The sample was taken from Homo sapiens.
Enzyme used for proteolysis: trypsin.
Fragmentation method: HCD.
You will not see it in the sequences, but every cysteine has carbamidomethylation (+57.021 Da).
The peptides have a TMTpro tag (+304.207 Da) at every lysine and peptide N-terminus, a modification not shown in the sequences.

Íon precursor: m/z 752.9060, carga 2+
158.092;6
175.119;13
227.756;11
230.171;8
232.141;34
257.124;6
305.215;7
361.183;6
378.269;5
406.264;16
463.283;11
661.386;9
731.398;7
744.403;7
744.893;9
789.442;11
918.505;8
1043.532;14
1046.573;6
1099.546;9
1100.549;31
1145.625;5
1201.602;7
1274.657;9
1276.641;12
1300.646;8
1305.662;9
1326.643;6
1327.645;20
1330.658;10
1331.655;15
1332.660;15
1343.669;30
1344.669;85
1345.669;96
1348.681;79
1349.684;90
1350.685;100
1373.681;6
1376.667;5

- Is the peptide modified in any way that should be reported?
  None.

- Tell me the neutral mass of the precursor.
  1503.797 Da, which is the difference m/z − 1.00728 multiplied by 2.

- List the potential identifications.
  TGPTQQQVEGR 99%

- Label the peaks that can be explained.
    158.092 y1-NH3
  175.119 y1
  232.141 y2
  305.215 tag ion
  361.183 y3
  378.269 a1
  406.264 b1
  463.283 b2
  661.386 b4
  789.442 b5
  1099.546 y10